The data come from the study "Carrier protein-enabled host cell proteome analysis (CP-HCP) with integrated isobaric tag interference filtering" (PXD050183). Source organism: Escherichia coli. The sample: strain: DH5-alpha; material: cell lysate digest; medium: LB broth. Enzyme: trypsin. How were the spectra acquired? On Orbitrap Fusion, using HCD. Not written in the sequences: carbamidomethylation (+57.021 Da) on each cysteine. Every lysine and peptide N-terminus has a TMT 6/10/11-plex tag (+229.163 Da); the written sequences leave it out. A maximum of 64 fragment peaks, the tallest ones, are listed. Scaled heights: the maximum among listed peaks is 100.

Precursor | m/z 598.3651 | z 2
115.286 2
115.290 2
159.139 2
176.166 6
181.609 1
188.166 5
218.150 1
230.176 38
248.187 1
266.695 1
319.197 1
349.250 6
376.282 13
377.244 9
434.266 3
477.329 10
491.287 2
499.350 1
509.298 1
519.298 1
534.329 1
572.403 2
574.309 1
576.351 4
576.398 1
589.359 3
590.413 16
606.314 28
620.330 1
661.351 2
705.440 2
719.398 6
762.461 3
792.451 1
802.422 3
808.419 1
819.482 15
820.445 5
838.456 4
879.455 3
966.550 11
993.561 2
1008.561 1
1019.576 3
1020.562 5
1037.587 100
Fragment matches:
376.28,y1
477.33,y2
590.41,y3
705.44,y4
762.46,y5
819.48,y6
377.24,b1
434.27,b2
491.29,b3
606.31,b4
719.40,b5
820.45,b6
572.40,y3-H2O
349.25,a1
792.45,a6
589.36,precursor-H2O 2+
Proposed peptides: {"FGGDITK": "99%"}
Precursor mass error: +11.9 ppm
Explained intensity: 37%
Backbone bonds with an ion: 6 of 6
Protein match: Serine/threonine kinase YeaG (yeaG, P0ACY5)
Residues the ladder does not order: none